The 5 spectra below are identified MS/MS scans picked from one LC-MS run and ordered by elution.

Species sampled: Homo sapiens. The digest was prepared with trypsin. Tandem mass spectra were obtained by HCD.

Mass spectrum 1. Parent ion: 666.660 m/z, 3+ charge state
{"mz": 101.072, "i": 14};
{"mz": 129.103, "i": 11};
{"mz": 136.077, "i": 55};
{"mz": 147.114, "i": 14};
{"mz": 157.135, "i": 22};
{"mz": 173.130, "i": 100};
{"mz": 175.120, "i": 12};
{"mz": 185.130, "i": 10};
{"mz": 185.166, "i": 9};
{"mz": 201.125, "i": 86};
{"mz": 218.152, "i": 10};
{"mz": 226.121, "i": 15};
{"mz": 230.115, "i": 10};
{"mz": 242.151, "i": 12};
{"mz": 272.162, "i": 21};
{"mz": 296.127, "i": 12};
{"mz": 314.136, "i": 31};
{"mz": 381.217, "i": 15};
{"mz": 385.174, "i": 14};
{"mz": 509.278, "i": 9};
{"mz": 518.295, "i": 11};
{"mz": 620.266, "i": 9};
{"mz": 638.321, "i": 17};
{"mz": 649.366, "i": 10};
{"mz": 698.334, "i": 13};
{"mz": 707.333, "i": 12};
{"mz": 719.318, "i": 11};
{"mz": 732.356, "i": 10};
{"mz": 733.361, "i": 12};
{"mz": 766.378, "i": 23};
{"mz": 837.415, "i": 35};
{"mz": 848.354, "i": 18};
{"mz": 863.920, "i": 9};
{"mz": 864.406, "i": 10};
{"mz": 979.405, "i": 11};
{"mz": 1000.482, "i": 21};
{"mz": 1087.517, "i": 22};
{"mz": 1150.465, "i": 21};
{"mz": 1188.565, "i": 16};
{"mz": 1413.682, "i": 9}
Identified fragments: {"147.114": "y1 +K", "218.152": "y2 +A", "381.217": "y3 +Y", "509.278": "y4 +Q", "638.321": "y5 +E", "766.378": "y6 +Q", "837.415": "y7 +A", "1000.482": "y8 +Y", "1087.517": "y9 +S", "1188.565": "y10 +T", "1413.682": "y12 +PQ", "707.333": "y12++", "201.125": "b2 +SL", "272.162": "b3 +A", "129.103": "y1-H2O", "698.334": "y12-H2O++", "173.130": "a2", "157.135": "int(LA-CO)", "185.130": "int(LA)", "226.121": "int(PQ)", "230.115": "int(QT)", "296.127": "int(PTD-H2O)", "314.136": "int(PTD)", "385.174": "int(APTD)", "101.072": "immonium Q", "136.077": "immonium Y"}
Putative peptide: SLAPTDPQTSYAQEQYAK [0.99]
Organism: Homo sapiens

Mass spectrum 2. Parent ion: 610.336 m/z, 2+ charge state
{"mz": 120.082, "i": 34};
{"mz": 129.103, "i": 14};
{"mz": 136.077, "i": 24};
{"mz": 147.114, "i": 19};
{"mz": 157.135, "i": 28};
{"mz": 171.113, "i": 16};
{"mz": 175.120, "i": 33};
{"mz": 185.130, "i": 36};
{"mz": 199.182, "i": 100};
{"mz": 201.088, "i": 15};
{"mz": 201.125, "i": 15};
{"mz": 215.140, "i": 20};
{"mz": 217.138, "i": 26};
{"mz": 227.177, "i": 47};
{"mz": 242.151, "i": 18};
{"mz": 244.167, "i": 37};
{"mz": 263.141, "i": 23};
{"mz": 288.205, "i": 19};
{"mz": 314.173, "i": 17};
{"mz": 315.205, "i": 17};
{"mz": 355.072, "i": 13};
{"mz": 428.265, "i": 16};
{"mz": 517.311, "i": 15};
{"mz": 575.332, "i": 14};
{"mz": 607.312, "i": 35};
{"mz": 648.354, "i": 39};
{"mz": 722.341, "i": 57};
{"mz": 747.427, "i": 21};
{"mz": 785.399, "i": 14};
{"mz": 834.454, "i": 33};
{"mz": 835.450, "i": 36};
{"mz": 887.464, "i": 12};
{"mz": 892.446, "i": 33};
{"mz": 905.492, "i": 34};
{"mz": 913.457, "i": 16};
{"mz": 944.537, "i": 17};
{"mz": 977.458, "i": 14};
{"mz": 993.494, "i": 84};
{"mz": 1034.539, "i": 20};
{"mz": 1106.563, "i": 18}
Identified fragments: {"147.114": "y1 +K", "244.167": "y2 +P", "315.205": "y3 +A", "607.312": "y5 +YE", "722.341": "y6 +N[Deamidated]", "892.446": "y8 +GL", "993.494": "y9 +T", "227.177": "b2 +IL", "129.103": "y1-H2O", "887.464": "b8-H2O", "199.182": "a2", "171.113": "int(GL)", "201.088": "int(EA)", "215.140": "int(LT)", "136.077": "immonium Y"}
Putative peptide: ILTGLN[Deamidated]YEAPK [0.99]
Organism: Homo sapiens

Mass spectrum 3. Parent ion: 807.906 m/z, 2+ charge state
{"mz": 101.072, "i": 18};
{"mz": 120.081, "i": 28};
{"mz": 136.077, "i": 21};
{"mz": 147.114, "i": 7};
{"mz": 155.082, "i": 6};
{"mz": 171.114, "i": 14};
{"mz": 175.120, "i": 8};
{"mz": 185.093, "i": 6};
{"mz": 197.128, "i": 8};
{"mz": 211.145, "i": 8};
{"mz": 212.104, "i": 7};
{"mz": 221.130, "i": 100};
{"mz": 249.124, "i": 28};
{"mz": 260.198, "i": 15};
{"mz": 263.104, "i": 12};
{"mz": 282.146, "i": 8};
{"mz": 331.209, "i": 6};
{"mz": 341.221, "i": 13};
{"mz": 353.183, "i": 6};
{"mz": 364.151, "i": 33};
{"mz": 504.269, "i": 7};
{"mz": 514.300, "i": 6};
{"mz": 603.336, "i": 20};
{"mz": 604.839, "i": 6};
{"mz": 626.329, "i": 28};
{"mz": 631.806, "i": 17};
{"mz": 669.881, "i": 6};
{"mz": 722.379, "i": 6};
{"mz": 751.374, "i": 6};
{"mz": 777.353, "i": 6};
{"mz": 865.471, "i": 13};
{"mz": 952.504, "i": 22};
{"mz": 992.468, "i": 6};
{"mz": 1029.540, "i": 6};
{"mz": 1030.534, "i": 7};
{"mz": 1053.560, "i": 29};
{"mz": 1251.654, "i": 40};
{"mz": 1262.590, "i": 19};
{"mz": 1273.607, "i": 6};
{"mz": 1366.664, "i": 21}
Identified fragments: {"147.114": "y1 +K", "260.198": "y2 +L", "504.269": "y4 +ED", "603.336": "y5 +V", "865.471": "y7 +YV", "952.504": "y8 +S", "1053.560": "y9 +T", "1251.654": "y11 +PT", "626.329": "y11++", "249.124": "b2 +TF", "364.151": "b3 +D", "221.130": "a2", "263.104": "int(FD)", "120.081": "immonium F", "136.077": "immonium Y"}
Putative peptide: TFDPTTSYVVEDLK [0.99]
Organism: Homo sapiens

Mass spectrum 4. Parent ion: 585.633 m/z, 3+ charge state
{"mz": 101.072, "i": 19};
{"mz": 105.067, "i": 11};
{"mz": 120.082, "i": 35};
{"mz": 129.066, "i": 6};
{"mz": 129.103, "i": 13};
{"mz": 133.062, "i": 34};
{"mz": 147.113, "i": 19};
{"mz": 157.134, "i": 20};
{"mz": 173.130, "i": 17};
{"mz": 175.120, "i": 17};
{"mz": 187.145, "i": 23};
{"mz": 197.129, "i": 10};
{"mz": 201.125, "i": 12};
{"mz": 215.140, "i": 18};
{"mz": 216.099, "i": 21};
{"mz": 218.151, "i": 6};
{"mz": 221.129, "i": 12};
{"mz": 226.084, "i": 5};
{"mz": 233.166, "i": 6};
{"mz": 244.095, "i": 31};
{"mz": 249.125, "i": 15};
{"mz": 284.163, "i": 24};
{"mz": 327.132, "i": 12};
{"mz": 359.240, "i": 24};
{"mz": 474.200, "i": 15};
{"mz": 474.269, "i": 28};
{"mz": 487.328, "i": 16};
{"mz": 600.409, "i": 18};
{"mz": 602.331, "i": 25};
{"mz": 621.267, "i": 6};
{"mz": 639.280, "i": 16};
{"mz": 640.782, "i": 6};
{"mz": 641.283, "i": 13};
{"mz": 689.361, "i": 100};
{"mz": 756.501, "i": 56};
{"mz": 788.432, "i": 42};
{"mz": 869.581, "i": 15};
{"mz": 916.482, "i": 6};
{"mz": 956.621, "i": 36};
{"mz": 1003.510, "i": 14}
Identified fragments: {"175.120": "y1 +R", "359.240": "y3 +AL", "474.269": "y4 +D", "602.331": "y5 +Q", "689.361": "y6 +S", "788.432": "y7 +V", "916.482": "y8 +Q", "1003.510": "y9 +S", "244.095": "b2 +DQ", "639.280": "b5 +TFF", "226.084": "b2-H2O", "327.132": "b3-H2O", "474.200": "b4-H2O", "621.267": "b5-H2O", "216.099": "a2", "173.130": "int(LS-CO)", "201.125": "int(LS)", "221.129": "int(TF-CO)", "249.125": "int(TF)", "101.072": "immonium Q", "120.082": "immonium F"}
Putative peptide: DQTFFLSQVSQDALR [0.99]
Organism: Homo sapiens

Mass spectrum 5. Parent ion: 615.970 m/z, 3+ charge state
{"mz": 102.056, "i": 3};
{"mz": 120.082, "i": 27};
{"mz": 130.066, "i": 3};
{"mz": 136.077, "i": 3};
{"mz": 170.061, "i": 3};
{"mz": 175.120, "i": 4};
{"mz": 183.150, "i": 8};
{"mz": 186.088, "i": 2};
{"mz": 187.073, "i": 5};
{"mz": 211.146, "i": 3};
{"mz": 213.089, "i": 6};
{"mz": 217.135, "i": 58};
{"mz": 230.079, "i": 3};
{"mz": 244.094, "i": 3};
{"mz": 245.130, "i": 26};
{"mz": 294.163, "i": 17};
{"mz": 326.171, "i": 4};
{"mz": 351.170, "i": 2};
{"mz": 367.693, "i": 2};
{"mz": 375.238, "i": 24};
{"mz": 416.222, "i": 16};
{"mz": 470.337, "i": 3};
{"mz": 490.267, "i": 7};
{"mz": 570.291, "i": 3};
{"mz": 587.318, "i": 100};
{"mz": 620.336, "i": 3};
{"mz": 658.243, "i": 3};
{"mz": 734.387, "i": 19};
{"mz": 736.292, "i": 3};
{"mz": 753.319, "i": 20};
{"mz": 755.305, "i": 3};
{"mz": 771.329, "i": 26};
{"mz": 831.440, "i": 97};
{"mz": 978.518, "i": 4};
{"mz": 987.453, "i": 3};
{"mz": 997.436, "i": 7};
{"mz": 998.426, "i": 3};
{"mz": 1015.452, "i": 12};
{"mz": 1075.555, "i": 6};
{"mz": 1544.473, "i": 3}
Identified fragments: {"175.120": "y1 +R", "375.238": "y3 +IS", "490.267": "y4 +D", "587.318": "y5 +P", "294.163": "y5++", "734.387": "y6 +F", "367.693": "y6++", "831.440": "y7 +P", "416.222": "y7++", "978.518": "y8 +F", "1075.555": "y9 +P", "244.094": "b3 +GGE", "658.243": "b8", "771.329": "b9 +L", "1015.452": "b11 +PF", "570.291": "y5-NH3", "753.319": "b9-H2O", "997.436": "b11-H2O", "998.426": "b11-NH3", "987.453": "a11", "183.150": "int(LP-CO)", "186.088": "int(GQ)", "187.073": "int(GE)", "211.146": "int(LP)", "213.089": "int(PD)", "217.135": "int(PF-CO)", "230.079": "int(N[Deamidated]GG)", "245.130": "int(PF)", "326.171": "int(PDI)", "102.056": "immonium E", "120.082": "immonium F"}
Putative peptide: GGEGQN[Deamidated]GGLPFPFPDISR [0.90]; alternatively GGEGQ[Deamidated]NGGLPFPFPDISR [0.05]
Positional isomers that this scan does not fully resolve.
Organism: Homo sapiens